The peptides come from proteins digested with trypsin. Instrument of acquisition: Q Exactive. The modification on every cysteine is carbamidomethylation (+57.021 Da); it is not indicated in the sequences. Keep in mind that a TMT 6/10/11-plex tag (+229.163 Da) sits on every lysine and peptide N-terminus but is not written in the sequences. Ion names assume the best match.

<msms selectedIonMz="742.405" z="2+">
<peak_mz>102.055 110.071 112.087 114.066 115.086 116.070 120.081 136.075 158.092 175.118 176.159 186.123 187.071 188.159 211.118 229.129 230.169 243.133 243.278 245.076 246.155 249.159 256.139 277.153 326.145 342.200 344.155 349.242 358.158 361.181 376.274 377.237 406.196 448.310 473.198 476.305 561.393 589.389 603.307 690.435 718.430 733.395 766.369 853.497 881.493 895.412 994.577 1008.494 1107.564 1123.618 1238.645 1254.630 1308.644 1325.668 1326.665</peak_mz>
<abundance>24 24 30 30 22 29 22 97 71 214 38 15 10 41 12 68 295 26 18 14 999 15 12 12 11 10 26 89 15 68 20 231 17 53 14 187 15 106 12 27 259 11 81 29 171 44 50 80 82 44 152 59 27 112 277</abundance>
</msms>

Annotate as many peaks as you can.
175.118 (y1) | 246.155 (y2) | 361.181 (y3) | 603.307 (y5) | 766.369 (y6) | 895.412 (y7) | 1008.494 (y8) | 1107.564 (y9) | 377.237 (b1) | 476.305 (b2) | 589.389 (b3) | 718.430 (b4) | 881.493 (b5) | 994.577 (b6) | 1123.618 (b7) | 1238.645 (b8) | 158.092 (y1-NH3) | 229.129 (y2-NH3) | 344.155 (y3-NH3) | 473.198 (y4-NH3) | 349.242 (a1) | 448.310 (a2) | 561.393 (a3) | 690.435 (a4) | 853.497 (a5) | 733.395 (parent-H2O++) | 187.071 (internal DA) | 243.133 (internal LE) | 245.076 (internal ED) | 249.159 (internal YL-CO) | 277.153 (internal YL) | 342.200 (internal VLE) | 358.158 (internal LED) | 406.196 (internal LEY) | 102.055 (imm(E)) | 112.087 (imm(R-NH3)) | 120.081 (imm(F)) | 136.075 (imm(Y)) | 230.169 (intact tag)

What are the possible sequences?
FVLEYLEDAR, 0.99

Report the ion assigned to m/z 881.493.
Ion b5 is the peak at m/z 881.493: the first 5 residues (FVLEY), charge 1+.